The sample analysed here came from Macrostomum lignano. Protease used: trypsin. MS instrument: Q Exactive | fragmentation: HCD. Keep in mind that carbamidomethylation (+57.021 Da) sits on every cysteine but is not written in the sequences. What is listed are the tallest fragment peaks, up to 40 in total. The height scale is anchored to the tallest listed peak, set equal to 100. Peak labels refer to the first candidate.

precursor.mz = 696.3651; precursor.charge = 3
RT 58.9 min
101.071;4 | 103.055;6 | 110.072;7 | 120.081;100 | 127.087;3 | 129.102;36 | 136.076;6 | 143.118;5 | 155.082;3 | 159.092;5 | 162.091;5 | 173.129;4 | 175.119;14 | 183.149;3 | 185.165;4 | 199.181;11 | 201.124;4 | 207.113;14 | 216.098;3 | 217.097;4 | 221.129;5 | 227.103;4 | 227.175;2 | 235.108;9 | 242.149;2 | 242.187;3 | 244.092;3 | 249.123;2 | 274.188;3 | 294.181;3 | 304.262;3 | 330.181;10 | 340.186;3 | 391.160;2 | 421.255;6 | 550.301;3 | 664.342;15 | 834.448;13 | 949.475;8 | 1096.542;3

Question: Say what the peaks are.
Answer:
| m/z | ion |
|---|---|
| 175.119 | y1 +R |
| 274.188 | y2 +V |
| 421.255 | y3 +F |
| 550.301 | y4 +E |
| 664.342 | y5 +N |
| 834.448 | y7 +GI |
| 949.475 | y8 +D |
| 1096.542 | y9 +F |
| 235.108 | b2 +FS |
| 217.097 | b2-18 |
| 330.181 | b3-18 |
| 207.113 | a2 |
| 127.087 | int GP-28 |
| 155.082 | int GP |
| 173.129 | int SL-28 |
| 199.181 | int LL-28 |
| 201.124 | int SL |
| 216.098 | int NE-28 |
| 221.129 | int FT-28 |
| 227.175 | int LL |
| 242.187 | int LK |
| 244.092 | int NE |
| 249.123 | int FT |
| 391.160 | int NEF |
| 120.081 | immonium F |

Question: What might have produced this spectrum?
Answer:
1. FSLLKGPFTFDGINEFVR (90%)

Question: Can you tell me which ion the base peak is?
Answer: Peak at m/z 120.081, assigned immonium F: the immonium ion of phenylalanine.

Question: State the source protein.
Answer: protein disulfide-isomerase (BOX15_Mlig030607g1, A0A267EG43), residues 406 to 423; the same sequence is also encoded elsewhere (other genes: 2).

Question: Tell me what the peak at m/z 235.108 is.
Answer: The signal at m/z 235.108 is annotated b2: the first 2 residues (FS), charge 1+.